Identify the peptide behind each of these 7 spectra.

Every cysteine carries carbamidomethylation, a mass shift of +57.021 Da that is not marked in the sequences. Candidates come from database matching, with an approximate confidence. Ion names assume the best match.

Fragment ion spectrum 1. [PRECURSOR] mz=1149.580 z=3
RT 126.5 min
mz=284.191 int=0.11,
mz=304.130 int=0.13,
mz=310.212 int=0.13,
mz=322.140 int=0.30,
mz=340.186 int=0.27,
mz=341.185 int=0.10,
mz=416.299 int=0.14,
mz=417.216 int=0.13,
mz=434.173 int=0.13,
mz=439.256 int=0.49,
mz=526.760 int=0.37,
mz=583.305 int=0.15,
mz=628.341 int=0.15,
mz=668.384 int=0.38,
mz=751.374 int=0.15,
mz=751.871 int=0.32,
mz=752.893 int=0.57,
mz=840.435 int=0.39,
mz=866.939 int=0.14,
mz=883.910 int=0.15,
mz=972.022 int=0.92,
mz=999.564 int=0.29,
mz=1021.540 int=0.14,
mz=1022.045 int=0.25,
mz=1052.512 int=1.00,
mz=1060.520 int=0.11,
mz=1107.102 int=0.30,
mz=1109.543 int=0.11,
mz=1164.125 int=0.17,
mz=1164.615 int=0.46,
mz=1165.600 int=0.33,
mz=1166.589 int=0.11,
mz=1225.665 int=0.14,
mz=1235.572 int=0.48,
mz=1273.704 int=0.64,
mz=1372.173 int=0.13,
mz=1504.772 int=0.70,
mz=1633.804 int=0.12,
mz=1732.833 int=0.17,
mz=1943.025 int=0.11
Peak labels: {"304.130": "int. YAS-H2O", "310.212": "int. IVP", "322.140": "int. YAS", "340.186": "int. PEI", "416.299": "y3", "439.256": "int. PIVE", "526.760": "y9 2+", "583.305": "y10 2+", "668.384": "y5", "752.893": "y13 2+", "840.435": "y7", "866.939": "y15 2+", "972.022": "y17 2+", "1021.540": "y18 2+", "1022.045": "y18 2+ iso1", "1052.512": "y9", "1165.600": "y10", "1235.572": "b10", "1504.772": "y13", "1633.804": "y14", "1943.025": "y17"}
Suggested sequence: (carb)-ARYASICQQNGIVPIVEPEILPDGDHDLKR
Posterior probability: 0.90
Could also be: none in contention
Share of listed intensity explained: 66%
Bonds covered: 11 of 29
Precursor neutral mass: 3445.718 Da

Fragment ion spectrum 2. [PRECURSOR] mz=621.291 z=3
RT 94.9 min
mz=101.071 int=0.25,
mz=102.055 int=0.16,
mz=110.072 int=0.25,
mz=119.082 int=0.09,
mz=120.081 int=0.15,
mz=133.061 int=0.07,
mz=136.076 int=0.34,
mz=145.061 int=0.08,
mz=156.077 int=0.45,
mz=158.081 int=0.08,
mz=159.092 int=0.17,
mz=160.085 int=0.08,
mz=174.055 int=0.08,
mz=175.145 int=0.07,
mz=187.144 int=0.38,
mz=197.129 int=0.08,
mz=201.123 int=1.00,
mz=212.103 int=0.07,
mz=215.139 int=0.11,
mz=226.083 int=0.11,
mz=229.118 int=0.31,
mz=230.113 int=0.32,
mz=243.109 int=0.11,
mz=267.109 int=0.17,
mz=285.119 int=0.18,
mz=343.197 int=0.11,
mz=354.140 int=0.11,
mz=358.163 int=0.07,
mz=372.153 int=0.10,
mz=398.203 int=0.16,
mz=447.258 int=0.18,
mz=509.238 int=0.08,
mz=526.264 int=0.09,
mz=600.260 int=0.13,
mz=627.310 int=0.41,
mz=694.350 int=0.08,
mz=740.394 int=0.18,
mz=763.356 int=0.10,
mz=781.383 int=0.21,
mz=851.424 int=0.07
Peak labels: {"101.071": "immonium Q", "102.055": "immonium E", "110.072": "immonium H", "136.076": "immonium Y", "156.077": "y1", "187.144": "int. IT-CO", "197.129": "int. IT-H2O", "201.123": "a2", "212.103": "int. TQ-H2O", "215.139": "int. IT", "229.118": "b2", "230.113": "int. TQ", "243.109": "int. NQ", "267.109": "y2-H2O", "285.119": "y2", "343.197": "int. TQI", "354.140": "int. ENQ-H2O", "358.163": "b3", "372.153": "int. ENQ", "398.203": "y3", "509.238": "y4-NH3", "526.264": "y4", "600.260": "b5", "627.310": "y5", "740.394": "y6", "851.424": "y7-NH3"}
Suggested sequence: DIENQYETQITQIEH with an M+1 precursor
Posterior probability: 0.90
Could also be: none in contention
Share of listed intensity explained: 79%
Bonds covered: 9 of 14
Precursor neutral mass: 1860.851 Da (M+1 peak)

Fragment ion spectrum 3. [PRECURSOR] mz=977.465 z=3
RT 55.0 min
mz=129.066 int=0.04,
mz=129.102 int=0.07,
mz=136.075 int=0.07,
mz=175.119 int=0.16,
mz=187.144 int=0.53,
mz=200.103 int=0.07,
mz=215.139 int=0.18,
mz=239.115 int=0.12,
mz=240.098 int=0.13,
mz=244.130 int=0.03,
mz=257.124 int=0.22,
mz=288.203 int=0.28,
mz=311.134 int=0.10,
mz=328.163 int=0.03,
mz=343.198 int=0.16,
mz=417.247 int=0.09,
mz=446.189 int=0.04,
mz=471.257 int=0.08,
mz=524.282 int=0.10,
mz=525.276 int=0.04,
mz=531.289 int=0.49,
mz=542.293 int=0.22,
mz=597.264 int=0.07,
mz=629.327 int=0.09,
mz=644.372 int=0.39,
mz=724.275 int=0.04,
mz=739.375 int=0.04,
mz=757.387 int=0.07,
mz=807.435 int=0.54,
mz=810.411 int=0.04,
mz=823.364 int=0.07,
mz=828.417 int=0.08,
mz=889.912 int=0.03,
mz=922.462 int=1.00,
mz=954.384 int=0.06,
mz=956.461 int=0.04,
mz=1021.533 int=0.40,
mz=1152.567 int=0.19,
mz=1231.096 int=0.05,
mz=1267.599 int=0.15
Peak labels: {"136.075": "immonium Y", "175.119": "y1", "187.144": "a2", "200.103": "int. QA", "215.139": "b2", "244.130": "int. DK", "257.124": "int. QQ", "288.203": "y2", "328.163": "int. QQA", "343.198": "b3", "417.247": "y3", "446.189": "int. DKSD", "471.257": "b4", "524.282": "b5-H2O", "531.289": "y4", "542.293": "b5", "629.327": "b6", "644.372": "y5", "739.375": "b7-H2O", "757.387": "b7", "807.435": "y6", "810.411": "b8-H2O", "828.417": "b8", "889.912": "b16 2+", "922.462": "y7", "1021.533": "y8", "1152.567": "y9", "1267.599": "y10"}
Suggested sequence: TLQQASQAQVDKSDYDMVDYLNELR
Posterior probability: 0.99
Could also be: none in contention
Share of listed intensity explained: 88%
Bonds covered: 17 of 24
Precursor neutral mass: 2929.373 Da

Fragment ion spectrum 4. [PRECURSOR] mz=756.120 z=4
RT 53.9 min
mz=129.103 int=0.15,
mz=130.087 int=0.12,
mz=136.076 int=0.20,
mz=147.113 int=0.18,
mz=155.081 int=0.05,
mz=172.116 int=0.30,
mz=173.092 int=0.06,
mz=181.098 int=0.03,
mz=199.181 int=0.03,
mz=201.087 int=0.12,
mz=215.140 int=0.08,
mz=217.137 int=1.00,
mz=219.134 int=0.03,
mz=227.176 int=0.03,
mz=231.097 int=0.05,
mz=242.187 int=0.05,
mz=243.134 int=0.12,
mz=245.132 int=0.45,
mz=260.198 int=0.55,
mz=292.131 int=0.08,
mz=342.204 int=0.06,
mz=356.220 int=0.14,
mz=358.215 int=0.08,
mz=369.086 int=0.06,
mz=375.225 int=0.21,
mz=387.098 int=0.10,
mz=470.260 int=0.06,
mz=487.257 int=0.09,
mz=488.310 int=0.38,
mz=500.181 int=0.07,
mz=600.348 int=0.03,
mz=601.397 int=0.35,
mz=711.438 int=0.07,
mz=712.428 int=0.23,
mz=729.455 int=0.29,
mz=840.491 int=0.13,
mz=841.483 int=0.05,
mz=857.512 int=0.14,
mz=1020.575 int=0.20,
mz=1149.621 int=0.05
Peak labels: {"129.103": "y1-H2O", "130.087": "y1-NH3", "136.076": "immonium Y", "147.113": "y1", "173.092": "int. AE-CO", "199.181": "int. LL-CO", "201.087": "int. AE", "227.176": "int. LL", "231.097": "int. ET", "242.187": "y2-H2O", "260.198": "y2", "292.131": "int. YQ", "342.204": "int. LLD", "356.220": "y6-H2O 2+", "375.225": "y3", "470.260": "b7 2+", "488.310": "y4", "601.397": "y5", "711.438": "y6-H2O", "712.428": "y6-NH3", "729.455": "y6", "840.491": "y7-NH3", "857.512": "y7", "1020.575": "y8", "1149.621": "y9"}
Suggested sequence: (carb)-EQLQQIRAETECQNTEYQQLLDIK
Posterior probability: 0.90
Could also be: none in contention
Share of listed intensity explained: 61%
Bonds covered: 10 of 23
Precursor neutral mass: 3020.451 Da

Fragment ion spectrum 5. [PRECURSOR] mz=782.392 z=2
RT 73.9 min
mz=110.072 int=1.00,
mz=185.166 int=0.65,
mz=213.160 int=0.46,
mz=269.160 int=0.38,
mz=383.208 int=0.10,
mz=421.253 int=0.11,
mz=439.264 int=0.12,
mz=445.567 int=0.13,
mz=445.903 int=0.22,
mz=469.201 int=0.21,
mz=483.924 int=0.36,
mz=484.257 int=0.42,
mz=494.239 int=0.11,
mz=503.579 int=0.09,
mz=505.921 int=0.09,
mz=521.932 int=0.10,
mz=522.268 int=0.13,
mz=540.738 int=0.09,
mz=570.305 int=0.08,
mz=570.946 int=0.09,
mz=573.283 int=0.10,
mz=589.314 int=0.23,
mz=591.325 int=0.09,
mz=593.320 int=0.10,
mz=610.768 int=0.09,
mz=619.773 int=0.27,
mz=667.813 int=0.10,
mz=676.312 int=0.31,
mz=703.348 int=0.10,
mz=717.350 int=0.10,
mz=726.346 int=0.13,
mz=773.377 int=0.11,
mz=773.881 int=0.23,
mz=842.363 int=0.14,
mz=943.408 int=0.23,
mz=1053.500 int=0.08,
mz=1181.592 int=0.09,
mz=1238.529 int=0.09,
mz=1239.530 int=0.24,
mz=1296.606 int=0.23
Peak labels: {"110.072": "immonium H", "185.166": "a2", "213.160": "b2", "269.160": "y2", "383.208": "y3", "494.239": "y4-NH3", "540.738": "y9 2+", "610.768": "y11-H2O 2+", "619.773": "y11 2+", "676.312": "y12 2+", "773.377": "precursor-H2O 2+", "773.881": "precursor-NH3 2+", "842.363": "y7", "943.408": "y8", "1181.592": "b11", "1238.529": "y11"}
Suggested sequence: LVLGTHTSDEQNHL
Posterior probability: 0.99
Could also be: none in contention
Share of listed intensity explained: 54%
Bonds covered: 7 of 13
Precursor neutral mass: 1562.769 Da

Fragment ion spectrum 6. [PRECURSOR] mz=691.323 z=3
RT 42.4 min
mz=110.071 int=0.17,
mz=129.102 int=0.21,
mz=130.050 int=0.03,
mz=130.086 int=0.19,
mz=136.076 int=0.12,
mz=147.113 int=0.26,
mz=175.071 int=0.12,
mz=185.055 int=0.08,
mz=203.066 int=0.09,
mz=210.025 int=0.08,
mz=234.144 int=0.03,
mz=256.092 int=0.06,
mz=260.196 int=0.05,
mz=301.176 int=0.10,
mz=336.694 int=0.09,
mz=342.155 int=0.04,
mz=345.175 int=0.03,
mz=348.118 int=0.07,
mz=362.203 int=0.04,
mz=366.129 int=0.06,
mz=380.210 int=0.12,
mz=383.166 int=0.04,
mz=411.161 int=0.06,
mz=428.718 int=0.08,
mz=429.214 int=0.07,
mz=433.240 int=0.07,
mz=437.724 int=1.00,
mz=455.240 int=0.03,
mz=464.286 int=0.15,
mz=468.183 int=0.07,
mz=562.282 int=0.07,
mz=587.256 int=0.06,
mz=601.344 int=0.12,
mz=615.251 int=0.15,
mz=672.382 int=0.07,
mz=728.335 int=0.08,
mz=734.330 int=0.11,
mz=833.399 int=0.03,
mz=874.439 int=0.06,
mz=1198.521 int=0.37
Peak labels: {"129.102": "y1-H2O", "130.086": "y1-NH3", "136.076": "immonium Y", "147.113": "y1", "175.071": "int. DS-CO", "185.055": "int. DS-H2O", "203.066": "int. DS", "234.144": "y2", "345.175": "y3-NH3", "348.118": "int. DSY-H2O", "362.203": "y3", "366.129": "int. DSY", "433.240": "y4", "562.282": "y5", "734.330": "y7", "833.399": "y8", "1198.521": "y11"}
Suggested sequence: (carb)-VMVGMGQKDSYVGDEAQSK
Posterior probability: 0.90
Could also be: none in contention
Share of listed intensity explained: 41%
Bonds covered: 8 of 18
Precursor neutral mass: 2070.947 Da

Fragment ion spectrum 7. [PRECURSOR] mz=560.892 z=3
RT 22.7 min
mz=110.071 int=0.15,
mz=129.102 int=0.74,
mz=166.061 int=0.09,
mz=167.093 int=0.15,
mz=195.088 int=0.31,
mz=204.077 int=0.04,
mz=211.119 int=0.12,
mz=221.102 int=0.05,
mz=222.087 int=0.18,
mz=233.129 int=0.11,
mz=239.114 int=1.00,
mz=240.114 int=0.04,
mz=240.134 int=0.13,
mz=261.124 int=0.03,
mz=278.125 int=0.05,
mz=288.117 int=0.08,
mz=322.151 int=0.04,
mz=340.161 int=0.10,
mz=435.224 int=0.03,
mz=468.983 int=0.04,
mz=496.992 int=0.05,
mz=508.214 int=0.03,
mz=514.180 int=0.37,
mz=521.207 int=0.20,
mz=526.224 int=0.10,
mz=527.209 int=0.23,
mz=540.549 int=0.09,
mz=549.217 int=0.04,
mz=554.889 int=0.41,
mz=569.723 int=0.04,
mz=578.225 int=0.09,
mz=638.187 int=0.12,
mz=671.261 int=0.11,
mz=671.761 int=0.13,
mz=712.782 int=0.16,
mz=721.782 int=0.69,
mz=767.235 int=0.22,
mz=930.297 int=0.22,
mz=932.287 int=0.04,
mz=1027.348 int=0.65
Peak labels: {"110.071": "immonium H", "211.119": "a2", "221.102": "b2-H2O", "233.129": "int. PY-CO", "239.114": "b2", "261.124": "int. PY", "288.117": "int. TGE", "322.151": "b3-H2O", "340.161": "b3", "508.214": "b5-H2O", "526.224": "b5", "527.209": "y13 3+", "554.889": "precursor-H2O 3+", "569.723": "y9-NH3 2+", "578.225": "y9 2+", "638.187": "y5", "671.261": "y11 2+", "671.761": "y11 2+ iso1", "712.782": "y12-H2O 2+", "721.782": "y12 2+", "767.235": "y6", "930.297": "y7", "1027.348": "y8"}
Suggested sequence: THTGEKPYECNQCG
Posterior probability: 0.90
Could also be: none in contention
Share of listed intensity explained: 65%
Bonds covered: 8 of 13
Precursor neutral mass: 1679.654 Da

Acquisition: Sample from Homo sapiens. The spectra were recorded with HCD fragmentation.